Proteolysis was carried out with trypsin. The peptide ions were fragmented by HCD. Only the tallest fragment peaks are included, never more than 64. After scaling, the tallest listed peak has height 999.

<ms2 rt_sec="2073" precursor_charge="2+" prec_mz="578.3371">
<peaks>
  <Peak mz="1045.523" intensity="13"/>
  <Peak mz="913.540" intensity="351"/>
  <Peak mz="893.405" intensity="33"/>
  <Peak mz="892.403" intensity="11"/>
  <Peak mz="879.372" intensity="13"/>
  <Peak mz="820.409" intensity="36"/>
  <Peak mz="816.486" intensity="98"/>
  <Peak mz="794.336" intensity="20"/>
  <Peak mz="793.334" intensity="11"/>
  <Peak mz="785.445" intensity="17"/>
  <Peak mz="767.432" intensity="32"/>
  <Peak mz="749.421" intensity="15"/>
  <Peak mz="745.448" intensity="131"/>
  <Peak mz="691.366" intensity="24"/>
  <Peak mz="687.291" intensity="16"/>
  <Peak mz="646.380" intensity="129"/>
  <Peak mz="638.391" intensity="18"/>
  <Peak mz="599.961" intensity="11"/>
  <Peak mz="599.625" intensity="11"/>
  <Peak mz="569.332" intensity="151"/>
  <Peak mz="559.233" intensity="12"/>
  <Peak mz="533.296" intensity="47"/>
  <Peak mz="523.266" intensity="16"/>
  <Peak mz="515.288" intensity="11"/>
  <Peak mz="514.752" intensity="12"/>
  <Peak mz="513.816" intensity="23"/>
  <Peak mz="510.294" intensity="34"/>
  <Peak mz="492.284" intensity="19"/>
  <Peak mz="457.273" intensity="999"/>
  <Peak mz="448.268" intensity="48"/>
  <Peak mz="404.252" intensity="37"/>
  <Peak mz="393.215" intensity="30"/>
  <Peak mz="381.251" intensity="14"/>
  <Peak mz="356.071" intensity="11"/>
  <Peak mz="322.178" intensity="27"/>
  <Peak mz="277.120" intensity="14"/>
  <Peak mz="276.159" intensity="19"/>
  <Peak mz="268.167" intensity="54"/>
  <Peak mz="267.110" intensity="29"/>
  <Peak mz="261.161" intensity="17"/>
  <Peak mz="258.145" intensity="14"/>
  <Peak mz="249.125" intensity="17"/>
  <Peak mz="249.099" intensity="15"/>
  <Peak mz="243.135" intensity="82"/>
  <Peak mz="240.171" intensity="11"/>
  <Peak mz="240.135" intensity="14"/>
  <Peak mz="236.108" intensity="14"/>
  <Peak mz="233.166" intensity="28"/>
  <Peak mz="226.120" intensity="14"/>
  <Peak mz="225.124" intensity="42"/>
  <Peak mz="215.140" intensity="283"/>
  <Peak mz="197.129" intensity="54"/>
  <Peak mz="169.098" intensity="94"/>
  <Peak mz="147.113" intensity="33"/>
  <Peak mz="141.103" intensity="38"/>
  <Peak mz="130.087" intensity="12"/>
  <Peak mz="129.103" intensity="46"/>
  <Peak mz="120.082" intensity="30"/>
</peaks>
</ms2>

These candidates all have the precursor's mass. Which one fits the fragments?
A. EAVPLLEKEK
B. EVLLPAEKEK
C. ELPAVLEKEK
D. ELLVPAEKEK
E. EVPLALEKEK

Choice C (ELPAVLEKEK).

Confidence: 0.99
Explained peaks: y1-H2O 129.103, y1-NH3 130.087, int(PA-CO) 141.103, y1 147.113, int(PA) 169.098, a2 215.140, b2-H2O 225.124, b2 243.135, y2-H2O 258.145, int(PAV) 268.167, y2 276.159, b3-H2O 322.178, int(LPAV) 381.251, b4-H2O 393.215, y3 404.252, y8-H2O^2 448.268, y8^2 457.273, b5-H2O 492.284, b5 510.294, y9^2 513.816, y4-H2O 515.288, y4 533.296, parent-H2O^2 569.332, int(PAVLEK) 638.391, y5 646.380, y6 745.448, y7 816.486, y8 913.540